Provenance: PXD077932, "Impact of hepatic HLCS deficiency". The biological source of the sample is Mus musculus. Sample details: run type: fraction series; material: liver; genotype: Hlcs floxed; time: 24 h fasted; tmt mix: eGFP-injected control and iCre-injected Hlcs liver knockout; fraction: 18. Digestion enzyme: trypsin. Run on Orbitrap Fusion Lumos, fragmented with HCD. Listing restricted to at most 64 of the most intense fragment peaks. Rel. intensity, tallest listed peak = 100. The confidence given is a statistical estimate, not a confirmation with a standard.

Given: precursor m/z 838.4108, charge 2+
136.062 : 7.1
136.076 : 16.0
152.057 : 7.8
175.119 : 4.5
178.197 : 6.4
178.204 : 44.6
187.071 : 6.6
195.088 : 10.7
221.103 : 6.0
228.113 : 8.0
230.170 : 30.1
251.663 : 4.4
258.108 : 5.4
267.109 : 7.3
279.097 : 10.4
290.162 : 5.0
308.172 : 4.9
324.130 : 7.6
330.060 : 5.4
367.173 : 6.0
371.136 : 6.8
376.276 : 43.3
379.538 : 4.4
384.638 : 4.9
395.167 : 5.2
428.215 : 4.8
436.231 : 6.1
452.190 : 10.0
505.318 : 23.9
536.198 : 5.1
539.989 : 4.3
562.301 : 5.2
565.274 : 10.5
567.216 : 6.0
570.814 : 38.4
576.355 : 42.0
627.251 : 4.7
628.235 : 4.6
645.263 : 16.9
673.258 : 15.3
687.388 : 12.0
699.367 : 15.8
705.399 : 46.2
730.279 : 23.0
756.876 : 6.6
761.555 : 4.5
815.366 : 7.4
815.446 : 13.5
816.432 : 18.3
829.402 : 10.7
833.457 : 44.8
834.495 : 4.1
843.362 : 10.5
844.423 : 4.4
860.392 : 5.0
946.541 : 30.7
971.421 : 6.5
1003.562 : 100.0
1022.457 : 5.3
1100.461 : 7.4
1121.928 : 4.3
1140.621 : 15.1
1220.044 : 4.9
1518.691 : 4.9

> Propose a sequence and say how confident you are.
YDAGEHGLQEAEK(+229.16) - 0.99

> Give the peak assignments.
136.076 -> Y immonium | 187.071 -> DA internal | 195.088 -> HG internal | 230.170 -> tag ion | 258.108 -> QE internal | 267.109 -> EH internal | 279.097 -> b2 | 308.172 -> HGL internal | 324.130 -> GEH internal | 376.276 -> y1 | 395.167 -> AGEH internal | 428.215 -> GLQE internal | 436.231 -> HGLQ internal | 505.318 -> y2 | 536.198 -> b5 | 562.301 -> y8-NH3^2 | 570.814 -> y8^2 | 576.355 -> y3 | 645.263 -> a6 | 673.258 -> b6 | 687.388 -> y4-H2O | 699.367 -> y11^2 | 705.399 -> y4 | 730.279 -> b7 | 756.876 -> y12^2 | 815.366 -> a8 | 815.446 -> y5-H2O | 816.432 -> y5-NH3 | 829.402 -> precursor-H2O^2 | 833.457 -> y5 | 843.362 -> b8 | 946.541 -> y6 | 971.421 -> b9 | 1003.562 -> y7 | 1100.461 -> b10 | 1140.621 -> y8

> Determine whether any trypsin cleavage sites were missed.
No site was missed.

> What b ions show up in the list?
b2, b5, b6, b7, b8, b9 and b10.

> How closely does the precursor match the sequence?
Calculated m/z 838.4099 implies an error of +1.1 ppm.

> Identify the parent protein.
Ubiquitin carboxyl-terminal hydrolase 7 (Usp7, Q6A4J8), residues 380 to 392.